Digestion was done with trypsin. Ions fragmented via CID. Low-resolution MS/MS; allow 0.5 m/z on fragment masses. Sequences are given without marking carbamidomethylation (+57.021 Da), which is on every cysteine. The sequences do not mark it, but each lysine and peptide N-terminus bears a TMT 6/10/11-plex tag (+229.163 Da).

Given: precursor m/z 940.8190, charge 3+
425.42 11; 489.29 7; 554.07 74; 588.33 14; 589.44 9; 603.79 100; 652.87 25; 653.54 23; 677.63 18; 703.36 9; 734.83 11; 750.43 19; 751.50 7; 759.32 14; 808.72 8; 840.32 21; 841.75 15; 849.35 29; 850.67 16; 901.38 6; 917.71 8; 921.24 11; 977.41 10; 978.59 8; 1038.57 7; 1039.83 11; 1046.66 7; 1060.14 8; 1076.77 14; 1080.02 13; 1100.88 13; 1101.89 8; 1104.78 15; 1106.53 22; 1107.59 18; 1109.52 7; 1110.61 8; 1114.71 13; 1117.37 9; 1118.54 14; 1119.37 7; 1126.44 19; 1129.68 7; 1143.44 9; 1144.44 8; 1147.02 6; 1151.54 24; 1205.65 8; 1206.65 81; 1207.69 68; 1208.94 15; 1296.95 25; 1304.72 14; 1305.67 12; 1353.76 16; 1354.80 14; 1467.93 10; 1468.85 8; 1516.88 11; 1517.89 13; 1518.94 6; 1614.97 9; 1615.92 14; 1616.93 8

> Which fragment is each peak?
603.79 y11++; 1206.65 y11; 554.07 b7++; 1207.69 y11 isotope; 1106.53 b7; 840.32 y7; 750.43 b4; 677.63 y12++; 1107.59 b7 isotope; 1353.76 y12; 1354.80 y12 isotope; 588.33 y5; 759.32 y13++; 1304.72 b9; 1615.92 y14; 1100.88 y19++; 1305.67 b9 isotope; 425.42 b5++; 1516.88 y13; 977.41 b6 or y17-H2O++; 1467.93 b10; 1614.97 b11; 703.36 y6; 1117.37 b17++; 1205.65 b8; 1468.85 b10 isotope; 1616.93 y14 isotope; 808.72 y14++; 1109.52 y10; 1038.57 y9; 751.50 b4 isotope

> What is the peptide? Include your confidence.
* LYDEVQEVVYFPAVVHDNLGER [99%]

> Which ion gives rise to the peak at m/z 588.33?
The identity of the m/z 588.33 peak is y5: the last 5 residues (NLGER), charge 1+.

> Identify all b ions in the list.
b4, b5, b7, b8, b9, b10, b11 and b17.

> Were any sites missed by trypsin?
Count: 0.